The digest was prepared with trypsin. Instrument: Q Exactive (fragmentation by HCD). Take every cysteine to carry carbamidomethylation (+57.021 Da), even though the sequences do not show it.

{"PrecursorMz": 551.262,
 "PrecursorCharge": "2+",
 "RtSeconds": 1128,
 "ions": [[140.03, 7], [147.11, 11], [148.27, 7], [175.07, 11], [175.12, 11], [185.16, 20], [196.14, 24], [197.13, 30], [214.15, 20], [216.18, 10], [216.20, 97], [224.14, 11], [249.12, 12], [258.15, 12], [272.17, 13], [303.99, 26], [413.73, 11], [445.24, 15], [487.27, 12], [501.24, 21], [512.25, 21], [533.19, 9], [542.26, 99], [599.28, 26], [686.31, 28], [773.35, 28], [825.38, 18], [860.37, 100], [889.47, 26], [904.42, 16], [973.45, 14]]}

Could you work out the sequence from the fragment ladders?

A precursor at m/z 551.262 with charge 2+ means a neutral mass of 1100.509 Da.

Take water plus a proton (19.018) as the start and read the y series from the C-terminus:
y1 175.12: +156.10 = R
y? 512.25: +337.13 = a stretch that the mass alone does not identify
y? 599.28: +87.03 = S
y? 686.31: +87.03 = S
y? 773.35: +87.04 = S
y? 860.37: +87.02 = S
y? 973.45: +113.08 = L/I
Remaining mass between the last y ion and MH+: 128.07 = Q

These steps get as far as QLSSSS[337.13 Da]R, leaving the gaps open. L = Leu or Ile.

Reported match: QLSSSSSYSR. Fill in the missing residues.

The gap of 337.13 is SYS, calculated 337.127.
Calculated mass 1100.510 Da; observed 1100.509 Da.

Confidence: firm
Labelled peaks:
175.07 internal-SS
175.12 y1
214.15 a2
224.14 b2-H2O
512.25 y4
542.26 parent-H2O²⁺
599.28 y5
686.31 y6
773.35 y7
860.37 y8
973.45 y9